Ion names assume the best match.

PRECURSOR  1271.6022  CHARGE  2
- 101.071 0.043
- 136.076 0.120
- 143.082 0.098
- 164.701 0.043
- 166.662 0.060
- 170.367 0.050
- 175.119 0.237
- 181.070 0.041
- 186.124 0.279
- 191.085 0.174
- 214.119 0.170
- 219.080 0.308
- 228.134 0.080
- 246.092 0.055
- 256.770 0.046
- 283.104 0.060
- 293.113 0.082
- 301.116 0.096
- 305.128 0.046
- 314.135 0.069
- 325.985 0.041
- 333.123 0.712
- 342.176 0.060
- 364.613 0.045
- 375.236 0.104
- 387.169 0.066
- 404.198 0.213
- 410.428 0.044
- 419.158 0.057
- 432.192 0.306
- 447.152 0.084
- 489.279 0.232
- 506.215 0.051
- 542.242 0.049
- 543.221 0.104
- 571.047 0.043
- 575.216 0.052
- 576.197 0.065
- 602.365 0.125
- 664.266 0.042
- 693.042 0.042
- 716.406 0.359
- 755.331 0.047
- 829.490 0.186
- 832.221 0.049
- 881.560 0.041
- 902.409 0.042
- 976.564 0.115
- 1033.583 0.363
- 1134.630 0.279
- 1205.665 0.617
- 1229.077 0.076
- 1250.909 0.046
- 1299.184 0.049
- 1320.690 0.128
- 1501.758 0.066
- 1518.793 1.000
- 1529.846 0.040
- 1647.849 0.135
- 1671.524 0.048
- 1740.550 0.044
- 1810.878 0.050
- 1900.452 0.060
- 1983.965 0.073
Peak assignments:
- immonium Q, 101.071
- immonium Y, 136.076
- y1, 175.119
- int NV-CO, 186.124
- a2, 191.085
- int NV, 214.119
- b2, 219.080
- int VQ, 228.134
- int MN, 246.092
- int YE, 293.113
- int QGD, 301.116
- a3, 305.128
- int PTD, 314.135
- b3, 333.123
- int NVQ, 342.176
- y3, 375.236
- a4, 404.198
- b4, 432.192
- y4, 489.279
- b5-H2O, 542.242
- b5-NH3, 543.221
- y5, 602.365
- y6, 716.406
- y7, 829.490
- y8, 976.564
- y9, 1033.583
- y10, 1134.630
- y11, 1205.665
- y12, 1320.690
- y14-NH3, 1501.758
- y14, 1518.793
- y15, 1647.849
Top candidate: SMNVQGDYEPTDATGFININSLR (prob. 0.99)
Modifications: none | Formula: C108H168N30O39S | Precursor error: +3.6 ppm | Organism: Homo sapiens | Measured neutral mass: 2541.190 Da

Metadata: In terms of species, the sample is from Homo sapiens. The sample: clinical group: histologically normal; time: adult; material: kidney; extract: basic reversed-phase peptide fractionation; method: basic reversed-phase fractionation, LTQ Orbitrap Velos; fraction: 19. Precursors were fragmented using HCD.